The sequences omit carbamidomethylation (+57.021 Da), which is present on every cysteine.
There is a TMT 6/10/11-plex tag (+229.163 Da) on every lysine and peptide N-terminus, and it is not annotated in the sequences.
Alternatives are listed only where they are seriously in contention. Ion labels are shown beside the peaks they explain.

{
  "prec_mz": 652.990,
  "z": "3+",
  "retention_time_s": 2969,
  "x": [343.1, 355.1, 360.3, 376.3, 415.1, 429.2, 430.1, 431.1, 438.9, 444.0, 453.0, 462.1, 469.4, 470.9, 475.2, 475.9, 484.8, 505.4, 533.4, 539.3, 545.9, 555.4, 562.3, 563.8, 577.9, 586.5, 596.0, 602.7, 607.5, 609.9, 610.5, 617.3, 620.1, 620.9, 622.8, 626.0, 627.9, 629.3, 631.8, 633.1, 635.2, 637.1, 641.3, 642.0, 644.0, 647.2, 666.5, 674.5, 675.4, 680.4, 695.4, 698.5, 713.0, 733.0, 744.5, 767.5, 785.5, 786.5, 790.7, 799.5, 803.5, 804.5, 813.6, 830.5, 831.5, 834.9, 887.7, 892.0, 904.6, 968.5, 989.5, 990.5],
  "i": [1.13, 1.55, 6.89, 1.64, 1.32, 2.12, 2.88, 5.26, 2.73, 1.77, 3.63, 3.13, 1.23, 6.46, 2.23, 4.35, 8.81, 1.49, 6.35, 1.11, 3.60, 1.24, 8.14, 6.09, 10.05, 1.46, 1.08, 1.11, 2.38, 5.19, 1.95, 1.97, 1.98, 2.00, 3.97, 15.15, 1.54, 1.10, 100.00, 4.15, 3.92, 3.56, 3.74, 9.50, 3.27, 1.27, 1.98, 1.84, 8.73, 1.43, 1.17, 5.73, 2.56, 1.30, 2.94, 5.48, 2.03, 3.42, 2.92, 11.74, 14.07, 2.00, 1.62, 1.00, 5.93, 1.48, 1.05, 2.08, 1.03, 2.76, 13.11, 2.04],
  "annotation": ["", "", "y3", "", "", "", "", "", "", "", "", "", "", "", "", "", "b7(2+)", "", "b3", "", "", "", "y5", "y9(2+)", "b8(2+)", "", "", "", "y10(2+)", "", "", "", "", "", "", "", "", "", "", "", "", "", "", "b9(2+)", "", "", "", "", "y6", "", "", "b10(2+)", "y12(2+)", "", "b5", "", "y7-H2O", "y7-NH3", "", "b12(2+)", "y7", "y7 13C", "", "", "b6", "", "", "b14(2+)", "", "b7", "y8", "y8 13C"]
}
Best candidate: M[Oxidation]GVPNSHWQLSDANR (confidence 99%)
Mods: oxidation on M1 | Chemical formula: C80[13C]4H130N25[15N]O26S | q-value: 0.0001 | Protein: Phosphatidylinositol-3,5-bisphosphate 3-phosphatase MTMR6 (MTMR6, Q9Y217) | Position in protein: 137-151 | Organism: Homo sapiens | Residues whose order the peaks leave open: M1-V3, P4-N5, S11-D12, A13-N14

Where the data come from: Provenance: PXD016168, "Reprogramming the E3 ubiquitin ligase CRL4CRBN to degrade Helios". The origin of the sample is Homo sapiens. Protein digestion was performed with trypsin. Fragmentation: CID; instrument: Orbitrap Fusion Lumos. MS2 resolution: low (0.5 m/z tolerance).